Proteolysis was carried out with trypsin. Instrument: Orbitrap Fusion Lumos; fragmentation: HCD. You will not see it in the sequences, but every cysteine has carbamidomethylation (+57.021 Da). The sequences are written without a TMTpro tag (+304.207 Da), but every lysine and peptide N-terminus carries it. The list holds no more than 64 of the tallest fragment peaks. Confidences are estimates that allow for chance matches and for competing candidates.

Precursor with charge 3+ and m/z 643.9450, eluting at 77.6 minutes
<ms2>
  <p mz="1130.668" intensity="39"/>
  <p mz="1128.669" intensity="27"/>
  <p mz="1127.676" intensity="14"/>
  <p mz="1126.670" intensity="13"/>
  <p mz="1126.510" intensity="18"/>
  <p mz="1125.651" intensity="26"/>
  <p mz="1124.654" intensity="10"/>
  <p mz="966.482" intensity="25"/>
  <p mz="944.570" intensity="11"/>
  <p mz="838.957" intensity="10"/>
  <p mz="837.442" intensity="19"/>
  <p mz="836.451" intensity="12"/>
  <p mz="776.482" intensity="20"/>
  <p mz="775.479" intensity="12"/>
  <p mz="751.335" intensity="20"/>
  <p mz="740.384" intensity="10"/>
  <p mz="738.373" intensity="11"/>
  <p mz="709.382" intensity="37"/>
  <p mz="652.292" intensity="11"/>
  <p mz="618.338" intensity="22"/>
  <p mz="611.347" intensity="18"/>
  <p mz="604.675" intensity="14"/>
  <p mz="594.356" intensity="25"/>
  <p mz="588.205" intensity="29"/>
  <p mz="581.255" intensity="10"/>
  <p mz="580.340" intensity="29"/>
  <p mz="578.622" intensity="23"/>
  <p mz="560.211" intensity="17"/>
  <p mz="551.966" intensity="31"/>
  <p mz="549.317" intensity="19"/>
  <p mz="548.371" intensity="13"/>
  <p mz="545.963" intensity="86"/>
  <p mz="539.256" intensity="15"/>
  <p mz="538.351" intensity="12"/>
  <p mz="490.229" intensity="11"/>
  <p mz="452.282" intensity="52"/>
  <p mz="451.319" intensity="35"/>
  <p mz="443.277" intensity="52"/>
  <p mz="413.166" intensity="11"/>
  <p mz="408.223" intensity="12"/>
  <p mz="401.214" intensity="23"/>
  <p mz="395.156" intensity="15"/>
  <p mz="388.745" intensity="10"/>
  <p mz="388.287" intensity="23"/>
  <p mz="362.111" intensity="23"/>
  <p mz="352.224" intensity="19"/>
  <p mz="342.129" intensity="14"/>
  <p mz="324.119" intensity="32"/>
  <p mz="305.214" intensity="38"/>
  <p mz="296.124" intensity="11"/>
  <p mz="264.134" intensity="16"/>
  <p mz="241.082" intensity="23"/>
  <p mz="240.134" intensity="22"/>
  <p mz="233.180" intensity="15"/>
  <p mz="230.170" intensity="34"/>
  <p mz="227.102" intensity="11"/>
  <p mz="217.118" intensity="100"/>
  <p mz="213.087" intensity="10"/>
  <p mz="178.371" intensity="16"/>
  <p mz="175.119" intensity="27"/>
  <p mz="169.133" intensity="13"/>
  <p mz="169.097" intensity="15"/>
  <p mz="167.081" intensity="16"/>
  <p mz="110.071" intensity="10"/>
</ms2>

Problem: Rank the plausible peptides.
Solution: FQEQECPPS(ph)PEPT
Assignment confidence: 0.99
Competing matches: none in contention

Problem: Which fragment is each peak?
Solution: y2 at 217.12, b1 at 452.28, intact tag at 305.21, b3 at 709.38, b2 at 580.34, b5 at 966.48, b4 at 837.44, b6 at 1126.51

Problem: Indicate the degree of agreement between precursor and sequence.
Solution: Referenced to the computed m/z of 643.9469, the error is -2.9 ppm.

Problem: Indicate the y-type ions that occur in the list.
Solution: y2.

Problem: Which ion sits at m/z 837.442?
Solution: m/z 837.442 represents b4, namely the first 4 residues (FQEQ), charge 1+.

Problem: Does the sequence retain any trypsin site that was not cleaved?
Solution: Missed cleavages: none.